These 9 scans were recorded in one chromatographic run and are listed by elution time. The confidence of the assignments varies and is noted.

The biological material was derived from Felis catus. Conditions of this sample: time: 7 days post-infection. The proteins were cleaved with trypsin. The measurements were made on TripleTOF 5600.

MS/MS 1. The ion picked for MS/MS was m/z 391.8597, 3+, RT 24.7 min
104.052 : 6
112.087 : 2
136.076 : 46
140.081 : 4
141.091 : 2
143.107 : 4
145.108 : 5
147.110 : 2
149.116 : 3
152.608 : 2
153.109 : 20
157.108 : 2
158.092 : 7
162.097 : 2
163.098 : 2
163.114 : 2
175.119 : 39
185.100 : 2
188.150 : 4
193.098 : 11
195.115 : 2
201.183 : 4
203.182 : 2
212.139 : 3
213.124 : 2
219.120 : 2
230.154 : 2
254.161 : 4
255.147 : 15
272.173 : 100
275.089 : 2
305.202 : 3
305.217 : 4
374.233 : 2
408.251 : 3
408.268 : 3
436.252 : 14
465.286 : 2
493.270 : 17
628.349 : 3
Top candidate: [iTRAQ8plex]-MGYMDPR (probable, 90%)
PTMs: an iTRAQ 8-plex tag on the N-terminus
Explained intensity: 74%
Backbone bonds with an ion: 4 of 6
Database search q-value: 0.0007
From protein: RRM domain-containing protein (SFPQ, A0ABI7ZG06)
Species: Felis catus
Labelled peaks:
104.052 : 6 [imm M]
112.087 : 2 [imm R-NH3]
136.076 : 46 [imm Y]
140.081 : 4 [n/a]
141.091 : 2 [n/a]
143.107 : 4 [n/a]
145.108 : 5 [n/a]
147.110 : 2 [n/a]
149.116 : 3 [n/a]
152.608 : 2 [n/a]
153.109 : 20 [n/a]
157.108 : 2 [y1-H2O]
158.092 : 7 [y1-NH3]
162.097 : 2 [n/a]
163.098 : 2 [n/a]
163.114 : 2 [n/a]
175.119 : 39 [y1]
185.100 : 2 [y3-H2O++]
188.150 : 4 [n/a]
193.098 : 11 [n/a]
195.115 : 2 [n/a]
201.183 : 4 [n/a]
203.182 : 2 [n/a]
212.139 : 3 [n/a]
213.124 : 2 [n/a]
219.120 : 2 [n/a]
230.154 : 2 [n/a]
254.161 : 4 [y2-H2O]
255.147 : 15 [y2-NH3]
272.173 : 100 [y2]
275.089 : 2 [n/a]
305.202 : 3 [n/a]
305.217 : 4 [n/a]
374.233 : 2 [n/a]
408.251 : 3 [a1]
408.268 : 3 [n/a]
436.252 : 14 [b1]
465.286 : 2 [a2]
493.270 : 17 [b2]
628.349 : 3 [a3]

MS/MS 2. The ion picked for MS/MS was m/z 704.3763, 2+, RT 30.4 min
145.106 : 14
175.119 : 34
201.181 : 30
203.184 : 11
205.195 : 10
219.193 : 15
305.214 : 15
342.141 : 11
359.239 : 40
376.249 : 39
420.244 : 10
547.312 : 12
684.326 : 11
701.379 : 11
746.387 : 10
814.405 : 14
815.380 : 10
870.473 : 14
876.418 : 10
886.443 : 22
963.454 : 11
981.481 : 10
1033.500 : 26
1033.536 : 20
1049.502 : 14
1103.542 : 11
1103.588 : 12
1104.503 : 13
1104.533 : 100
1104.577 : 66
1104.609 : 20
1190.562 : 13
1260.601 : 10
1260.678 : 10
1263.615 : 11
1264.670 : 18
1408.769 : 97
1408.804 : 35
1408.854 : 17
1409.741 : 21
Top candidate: [iTRAQ8plex]-AFANPEDALR (probable, 90%)
PTMs: an iTRAQ 8-plex tag on the N-terminus
Explained intensity: 16%
Backbone bonds with an ion: 4 of 9
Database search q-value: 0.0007
From protein: Prostaglandin E synthase (PTGES, A0ABI8AFA0)
Species: Felis catus
Labelled peaks:
145.106 : 14 [n/a]
175.119 : 34 [y1]
201.181 : 30 [n/a]
203.184 : 11 [n/a]
205.195 : 10 [n/a]
219.193 : 15 [n/a]
305.214 : 15 [cleaved tag]
342.141 : 11 [n/a]
359.239 : 40 [y3]
376.249 : 39 [b1]
420.244 : 10 [n/a]
547.312 : 12 [n/a]
684.326 : 11 [n/a]
701.379 : 11 [n/a]
746.387 : 10 [n/a]
814.405 : 14 [y7]
815.380 : 10 [n/a]
870.473 : 14 [n/a]
876.418 : 10 [n/a]
886.443 : 22 [n/a]
963.454 : 11 [n/a]
981.481 : 10 [n/a]
1033.500 : 26 [n/a]
1033.536 : 20 [n/a]
1049.502 : 14 [n/a]
1103.542 : 11 [n/a]
1103.588 : 12 [n/a]
1104.503 : 13 [n/a]
1104.533 : 100 [n/a]
1104.577 : 66 [n/a]
1104.609 : 20 [n/a]
1190.562 : 13 [n/a]
1260.601 : 10 [n/a]
1260.678 : 10 [n/a]
1263.615 : 11 [n/a]
1264.670 : 18 [n/a]
1408.769 : 97 [n/a]
1408.804 : 35 [n/a]
1408.854 : 17 [n/a]
1409.741 : 21 [n/a]

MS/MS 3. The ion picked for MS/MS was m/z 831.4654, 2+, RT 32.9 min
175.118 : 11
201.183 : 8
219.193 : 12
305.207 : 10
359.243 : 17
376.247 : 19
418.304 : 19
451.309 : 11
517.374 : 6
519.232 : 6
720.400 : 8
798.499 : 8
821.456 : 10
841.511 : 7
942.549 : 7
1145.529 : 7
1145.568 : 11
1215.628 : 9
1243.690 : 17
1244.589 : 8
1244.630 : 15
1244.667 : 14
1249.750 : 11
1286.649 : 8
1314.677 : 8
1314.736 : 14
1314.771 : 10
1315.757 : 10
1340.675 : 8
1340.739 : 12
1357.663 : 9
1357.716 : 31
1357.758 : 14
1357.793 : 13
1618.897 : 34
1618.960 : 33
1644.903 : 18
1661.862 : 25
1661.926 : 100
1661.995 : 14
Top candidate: [iTRAQ8plex]-LVLQGLQSPSC[Carbamidomethyl]R (probable, 90%)
PTMs: an iTRAQ 8-plex tag on the N-terminus and carbamidomethylation on C11
Explained intensity: 29%
Backbone bonds with an ion: 4 of 11
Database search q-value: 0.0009
From protein: Ribonuclease inhibitor (RNH1, A0ABI7W5Q9)
Species: Felis catus
Labelled peaks:
175.118 : 11 [y1]
201.183 : 8 [n/a]
219.193 : 12 [n/a]
305.207 : 10 [n/a]
359.243 : 17 [n/a]
376.247 : 19 [n/a]
418.304 : 19 [b1]
451.309 : 11 [n/a]
517.374 : 6 [b2]
519.232 : 6 [y4]
720.400 : 8 [n/a]
798.499 : 8 [b5-NH3]
821.456 : 10 [n/a]
841.511 : 7 [n/a]
942.549 : 7 [n/a]
1145.529 : 7 [n/a]
1145.568 : 11 [y10]
1215.628 : 9 [n/a]
1243.690 : 17 [n/a]
1244.589 : 8 [n/a]
1244.630 : 15 [y11]
1244.667 : 14 [n/a]
1249.750 : 11 [n/a]
1286.649 : 8 [n/a]
1314.677 : 8 [n/a]
1314.736 : 14 [n/a]
1314.771 : 10 [n/a]
1315.757 : 10 [n/a]
1340.675 : 8 [n/a]
1340.739 : 12 [n/a]
1357.663 : 9 [n/a]
1357.716 : 31 [n/a]
1357.758 : 14 [n/a]
1357.793 : 13 [n/a]
1618.897 : 34 [n/a]
1618.960 : 33 [n/a]
1644.903 : 18 [n/a]
1661.862 : 25 [n/a]
1661.926 : 100 [precursor]
1661.995 : 14 [n/a]

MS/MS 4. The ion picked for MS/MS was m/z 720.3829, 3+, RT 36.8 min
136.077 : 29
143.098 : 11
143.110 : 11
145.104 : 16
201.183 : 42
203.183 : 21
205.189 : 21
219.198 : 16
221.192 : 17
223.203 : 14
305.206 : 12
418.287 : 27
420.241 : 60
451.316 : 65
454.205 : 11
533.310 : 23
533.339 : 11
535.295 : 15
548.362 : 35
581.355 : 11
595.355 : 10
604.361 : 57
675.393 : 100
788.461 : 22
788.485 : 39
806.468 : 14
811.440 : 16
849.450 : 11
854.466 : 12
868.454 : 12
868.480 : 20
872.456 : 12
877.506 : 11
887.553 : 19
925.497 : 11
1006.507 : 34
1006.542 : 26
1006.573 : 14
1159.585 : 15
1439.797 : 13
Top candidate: [iTRAQ8plex]-TEITGAEIAEEMEK[iTRAQ8plex] (probable, 90%)
PTMs: an iTRAQ 8-plex tag on the N-terminus and an iTRAQ 8-plex tag on K14
Explained intensity: 18%
Backbone bonds with an ion: 5 of 13
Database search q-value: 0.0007
From protein: ArfGAP with SH3 domain, ankyrin repeat and PH domain 1 (ASAP1, A0ABI7WKX7)
Species: Felis catus
Labelled peaks:
136.077 : 29 [n/a]
143.098 : 11 [n/a]
143.110 : 11 [n/a]
145.104 : 16 [n/a]
201.183 : 42 [n/a]
203.183 : 21 [n/a]
205.189 : 21 [n/a]
219.198 : 16 [n/a]
221.192 : 17 [n/a]
223.203 : 14 [n/a]
305.206 : 12 [n/a]
418.287 : 27 [n/a]
420.241 : 60 [n/a]
451.316 : 65 [y1]
454.205 : 11 [n/a]
533.310 : 23 [n/a]
533.339 : 11 [n/a]
535.295 : 15 [b2]
548.362 : 35 [n/a]
581.355 : 11 [n/a]
595.355 : 10 [n/a]
604.361 : 57 [n/a]
675.393 : 100 [n/a]
788.461 : 22 [b5-H2O]
788.485 : 39 [n/a]
806.468 : 14 [b5]
811.440 : 16 [n/a]
849.450 : 11 [n/a]
854.466 : 12 [n/a]
868.454 : 12 [y13-H2O++]
868.480 : 20 [n/a]
872.456 : 12 [n/a]
877.506 : 11 [b6]
887.553 : 19 [n/a]
925.497 : 11 [n/a]
1006.507 : 34 [n/a]
1006.542 : 26 [b7]
1006.573 : 14 [n/a]
1159.585 : 15 [n/a]
1439.797 : 13 [n/a]

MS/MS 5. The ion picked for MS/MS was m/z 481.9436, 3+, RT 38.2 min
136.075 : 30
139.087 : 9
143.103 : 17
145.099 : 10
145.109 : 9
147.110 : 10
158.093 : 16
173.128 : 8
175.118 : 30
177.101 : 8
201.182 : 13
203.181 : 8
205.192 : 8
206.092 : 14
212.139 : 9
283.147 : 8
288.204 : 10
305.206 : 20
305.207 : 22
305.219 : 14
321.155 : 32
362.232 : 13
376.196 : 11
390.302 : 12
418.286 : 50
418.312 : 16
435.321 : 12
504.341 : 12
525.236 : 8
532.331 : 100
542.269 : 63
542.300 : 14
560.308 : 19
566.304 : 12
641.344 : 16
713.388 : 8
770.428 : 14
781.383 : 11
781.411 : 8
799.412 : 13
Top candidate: [iTRAQ8plex]-LNLGTVGFYR (secure, 99%)
PTMs: an iTRAQ 8-plex tag on the N-terminus
Explained intensity: 47%
Backbone bonds with an ion: 5 of 9
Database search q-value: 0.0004
From protein: Aminopeptidase (NPEPPS, A0ABI7XWW4)
Species: Felis catus
Labelled peaks:
136.075 : 30 [imm Y]
139.087 : 9 [n/a]
143.103 : 17 [n/a]
145.099 : 10 [n/a]
145.109 : 9 [n/a]
147.110 : 10 [n/a]
158.093 : 16 [y1-NH3]
173.128 : 8 [n/a]
175.118 : 30 [y1]
177.101 : 8 [n/a]
201.182 : 13 [n/a]
203.181 : 8 [n/a]
205.192 : 8 [n/a]
206.092 : 14 [n/a]
212.139 : 9 [n/a]
283.147 : 8 [n/a]
288.204 : 10 [n/a]
305.206 : 20 [n/a]
305.207 : 22 [n/a]
305.219 : 14 [n/a]
321.155 : 32 [y2-NH3]
362.232 : 13 [n/a]
376.196 : 11 [n/a]
390.302 : 12 [a1]
418.286 : 50 [n/a]
418.312 : 16 [n/a]
435.321 : 12 [n/a]
504.341 : 12 [a2]
525.236 : 8 [y4-NH3]
532.331 : 100 [b2]
542.269 : 63 [y4]
542.300 : 14 [n/a]
560.308 : 19 [n/a]
566.304 : 12 [n/a]
641.344 : 16 [y5]
713.388 : 8 [n/a]
770.428 : 14 [n/a]
781.383 : 11 [n/a]
781.411 : 8 [y7-H2O]
799.412 : 13 [y7]

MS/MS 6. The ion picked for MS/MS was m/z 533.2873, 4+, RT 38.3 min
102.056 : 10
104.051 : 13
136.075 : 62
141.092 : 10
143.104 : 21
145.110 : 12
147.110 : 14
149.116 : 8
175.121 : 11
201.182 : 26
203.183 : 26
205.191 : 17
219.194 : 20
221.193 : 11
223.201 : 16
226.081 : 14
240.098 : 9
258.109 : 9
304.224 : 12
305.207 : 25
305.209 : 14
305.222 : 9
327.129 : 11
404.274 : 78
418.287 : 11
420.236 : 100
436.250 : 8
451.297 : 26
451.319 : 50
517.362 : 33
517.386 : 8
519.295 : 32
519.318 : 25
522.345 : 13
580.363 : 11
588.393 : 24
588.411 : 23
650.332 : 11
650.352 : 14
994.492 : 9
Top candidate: [iTRAQ8plex]-DVMEGSAMLIQEAK[iTRAQ8plex] (probable, 90%)
PTMs: an iTRAQ 8-plex tag on the N-terminus and an iTRAQ 8-plex tag on K14
Explained intensity: 27%
Backbone bonds with an ion: 6 of 13
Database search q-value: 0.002
From protein: Talin 2 (TLN2, A0ABI7ZL41)
Species: Felis catus
Labelled peaks:
102.056 : 10 [imm E]
104.051 : 13 [imm M]
136.075 : 62 [n/a]
141.092 : 10 [n/a]
143.104 : 21 [n/a]
145.110 : 12 [n/a]
147.110 : 14 [n/a]
149.116 : 8 [n/a]
175.121 : 11 [n/a]
201.182 : 26 [n/a]
203.183 : 26 [n/a]
205.191 : 17 [n/a]
219.194 : 20 [n/a]
221.193 : 11 [n/a]
223.201 : 16 [n/a]
226.081 : 14 [n/a]
240.098 : 9 [n/a]
258.109 : 9 [n/a]
304.224 : 12 [n/a]
305.207 : 25 [n/a]
305.209 : 14 [n/a]
305.222 : 9 [n/a]
327.129 : 11 [n/a]
404.274 : 78 [n/a]
418.287 : 11 [n/a]
420.236 : 100 [b1]
436.250 : 8 [n/a]
451.297 : 26 [n/a]
451.319 : 50 [y1]
517.362 : 33 [n/a]
517.386 : 8 [n/a]
519.295 : 32 [n/a]
519.318 : 25 [b2]
522.345 : 13 [y2]
580.363 : 11 [n/a]
588.393 : 24 [n/a]
588.411 : 23 [n/a]
650.332 : 11 [n/a]
650.352 : 14 [b3]
994.492 : 9 [b7]

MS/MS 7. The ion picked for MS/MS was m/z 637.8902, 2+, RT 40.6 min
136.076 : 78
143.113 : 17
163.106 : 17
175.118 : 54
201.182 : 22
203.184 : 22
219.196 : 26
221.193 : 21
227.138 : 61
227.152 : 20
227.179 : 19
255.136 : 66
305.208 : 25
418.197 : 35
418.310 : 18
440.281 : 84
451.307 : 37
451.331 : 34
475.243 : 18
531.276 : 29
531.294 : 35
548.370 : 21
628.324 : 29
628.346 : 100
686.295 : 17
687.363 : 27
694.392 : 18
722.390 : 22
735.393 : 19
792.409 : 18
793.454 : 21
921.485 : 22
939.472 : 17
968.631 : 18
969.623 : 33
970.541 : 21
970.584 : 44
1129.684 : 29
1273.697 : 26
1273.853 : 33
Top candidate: [iTRAQ8plex]-NLLQDVLR (uncertain, 60%)
Labelled peaks:
136.076 : 78 [n/a]
143.113 : 17 [n/a]
163.106 : 17 [n/a]
175.118 : 54 [y1]
201.182 : 22 [n/a]
203.184 : 22 [n/a]
219.196 : 26 [n/a]
221.193 : 21 [n/a]
227.138 : 61 [n/a]
227.152 : 20 [n/a]
227.179 : 19 [n/a]
255.136 : 66 [n/a]
305.208 : 25 [n/a]
418.197 : 35 [n/a]
418.310 : 18 [n/a]
440.281 : 84 [n/a]
451.307 : 37 [n/a]
451.331 : 34 [n/a]
475.243 : 18 [n/a]
531.276 : 29 [n/a]
531.294 : 35 [n/a]
548.370 : 21 [n/a]
628.324 : 29 [n/a]
628.346 : 100 [n/a]
686.295 : 17 [n/a]
687.363 : 27 [n/a]
694.392 : 18 [n/a]
722.390 : 22 [n/a]
735.393 : 19 [n/a]
792.409 : 18 [n/a]
793.454 : 21 [n/a]
921.485 : 22 [n/a]
939.472 : 17 [n/a]
968.631 : 18 [n/a]
969.623 : 33 [n/a]
970.541 : 21 [b6-NH3]
970.584 : 44 [n/a]
1129.684 : 29 [n/a]
1273.697 : 26 [n/a]
1273.853 : 33 [n/a]

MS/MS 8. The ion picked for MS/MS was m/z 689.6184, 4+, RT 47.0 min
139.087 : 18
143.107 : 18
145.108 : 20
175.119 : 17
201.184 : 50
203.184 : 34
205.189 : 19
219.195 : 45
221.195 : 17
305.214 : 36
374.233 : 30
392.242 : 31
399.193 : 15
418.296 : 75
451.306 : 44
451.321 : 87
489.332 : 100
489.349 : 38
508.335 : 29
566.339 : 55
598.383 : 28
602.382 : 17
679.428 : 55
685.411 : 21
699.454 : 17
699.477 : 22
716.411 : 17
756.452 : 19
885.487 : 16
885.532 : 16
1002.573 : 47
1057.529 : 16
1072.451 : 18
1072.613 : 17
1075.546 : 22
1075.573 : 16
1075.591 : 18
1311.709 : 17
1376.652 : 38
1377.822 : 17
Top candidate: [iTRAQ8plex]-SPLNTEELMAIEDESILDK[iTRAQ8plex] (probable, 90%)
PTMs: an iTRAQ 8-plex tag on the N-terminus and an iTRAQ 8-plex tag on K19
Explained intensity: 24%
Backbone bonds with an ion: 7 of 18
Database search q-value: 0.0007
From protein: Calponin-homology (CH) domain-containing protein (SMTN, A0ABI7ZSC8)
Species: Felis catus
Labelled peaks:
139.087 : 18 [n/a]
143.107 : 18 [n/a]
145.108 : 20 [n/a]
175.119 : 17 [n/a]
201.184 : 50 [n/a]
203.184 : 34 [n/a]
205.189 : 19 [n/a]
219.195 : 45 [n/a]
221.195 : 17 [n/a]
305.214 : 36 [n/a]
374.233 : 30 [n/a]
392.242 : 31 [b1]
399.193 : 15 [n/a]
418.296 : 75 [n/a]
451.306 : 44 [n/a]
451.321 : 87 [y1]
489.332 : 100 [n/a]
489.349 : 38 [n/a]
508.335 : 29 [n/a]
566.339 : 55 [y2]
598.383 : 28 [n/a]
602.382 : 17 [b3]
679.428 : 55 [y3]
685.411 : 21 [n/a]
699.454 : 17 [n/a]
699.477 : 22 [n/a]
716.411 : 17 [b4]
756.452 : 19 [n/a]
885.487 : 16 [n/a]
885.532 : 16 [n/a]
1002.573 : 47 [n/a]
1057.529 : 16 [b7-H2O]
1072.451 : 18 [n/a]
1072.613 : 17 [n/a]
1075.546 : 22 [b7]
1075.573 : 16 [n/a]
1075.591 : 18 [n/a]
1311.709 : 17 [n/a]
1376.652 : 38 [n/a]
1377.822 : 17 [n/a]

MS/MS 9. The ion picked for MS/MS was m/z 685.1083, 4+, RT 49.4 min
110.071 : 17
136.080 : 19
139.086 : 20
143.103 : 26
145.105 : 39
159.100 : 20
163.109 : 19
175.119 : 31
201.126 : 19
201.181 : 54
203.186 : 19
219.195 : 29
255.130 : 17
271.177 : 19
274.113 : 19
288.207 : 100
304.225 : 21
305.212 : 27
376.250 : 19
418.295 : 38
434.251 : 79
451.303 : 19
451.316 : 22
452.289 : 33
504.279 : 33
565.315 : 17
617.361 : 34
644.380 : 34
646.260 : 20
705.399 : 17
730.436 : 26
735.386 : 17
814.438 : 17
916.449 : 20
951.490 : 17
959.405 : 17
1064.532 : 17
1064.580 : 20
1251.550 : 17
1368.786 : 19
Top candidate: [iTRAQ8plex]-EPLIYESDRDGAIEDIITDLR (probable, 90%)
PTMs: an iTRAQ 8-plex tag on the N-terminus
Explained intensity: 37%
Backbone bonds with an ion: 7 of 20
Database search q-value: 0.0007
From protein: Formin like 1 (FMNL1, A0ABI7WWF8)
Species: Felis catus
Labelled peaks:
110.071 : 17 [n/a]
136.080 : 19 [n/a]
139.086 : 20 [n/a]
143.103 : 26 [n/a]
145.105 : 39 [n/a]
159.100 : 20 [n/a]
163.109 : 19 [n/a]
175.119 : 31 [y1]
201.126 : 19 [n/a]
201.181 : 54 [n/a]
203.186 : 19 [n/a]
219.195 : 29 [n/a]
255.130 : 17 [n/a]
271.177 : 19 [y2-NH3]
274.113 : 19 [n/a]
288.207 : 100 [y2]
304.225 : 21 [n/a]
305.212 : 27 [cleaved tag]
376.250 : 19 [n/a]
418.295 : 38 [n/a]
434.251 : 79 [b1]
451.303 : 19 [n/a]
451.316 : 22 [n/a]
452.289 : 33 [n/a]
504.279 : 33 [y4]
565.315 : 17 [n/a]
617.361 : 34 [y5]
644.380 : 34 [b3]
646.260 : 20 [n/a]
705.399 : 17 [n/a]
730.436 : 26 [y6]
735.386 : 17 [y13-NH3++]
814.438 : 17 [n/a]
916.449 : 20 [n/a]
951.490 : 17 [n/a]
959.405 : 17 [n/a]
1064.532 : 17 [n/a]
1064.580 : 20 [n/a]
1251.550 : 17 [n/a]
1368.786 : 19 [n/a]